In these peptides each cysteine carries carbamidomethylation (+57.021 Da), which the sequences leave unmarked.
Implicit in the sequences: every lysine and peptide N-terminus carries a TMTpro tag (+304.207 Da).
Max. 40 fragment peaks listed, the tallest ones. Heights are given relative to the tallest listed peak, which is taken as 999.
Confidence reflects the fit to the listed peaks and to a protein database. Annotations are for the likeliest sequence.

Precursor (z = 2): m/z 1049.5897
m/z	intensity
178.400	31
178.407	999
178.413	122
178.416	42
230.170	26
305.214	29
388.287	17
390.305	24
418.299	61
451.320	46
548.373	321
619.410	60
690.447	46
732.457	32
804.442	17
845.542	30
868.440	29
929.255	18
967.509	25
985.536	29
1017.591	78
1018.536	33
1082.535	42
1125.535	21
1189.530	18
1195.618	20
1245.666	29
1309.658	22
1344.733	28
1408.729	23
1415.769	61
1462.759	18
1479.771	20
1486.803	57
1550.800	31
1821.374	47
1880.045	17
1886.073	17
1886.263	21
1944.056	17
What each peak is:
mz,ion
305.214,cleaved tag
390.305,a1
418.299,b1
451.320,y1
548.373,y2
619.410,y3
690.447,y4
804.442,b5-CH4SO
868.440,b5
967.509,b6
1017.591,precursor-CH4SO 2+
1018.536,b7-CH4SO
1082.535,b7
1195.618,b8
1245.666,b9-CH4SO
1309.658,b9
1344.733,b10-CH4SO
1408.729,b10
1415.769,b11-CH4SO
1479.771,b11
1486.803,b12-CH4SO
1550.800,b12
Possible sequences:
1) ISM[Oxidation]SEVDLNVAAPK	99%
Mods: oxidation on M3; Calculated monoisotopic mass: 2097.1637 Da; Intensity explained: 42%; Cleavages seen: 10 of 13; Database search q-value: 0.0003; Precursor neutral mass: 2097.165 Da; Residues the ladder does not order: S2-E5

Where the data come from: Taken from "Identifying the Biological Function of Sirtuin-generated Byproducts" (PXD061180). Organism(s): Homo sapiens. Experimental condition: strain: HCT116; material: cell lysate; extract: soluble fraction after 48-58 °C heat gradient; multiplexed treatments: water control, O-acetyl-ADP-ribose, ADP-ribose, nicotinamide, NAD, AMP (1 mM each). The proteins underwent trypsin digestion. For these measurements the instrument was Orbitrap Fusion Lumos and fragmentation was done by HCD.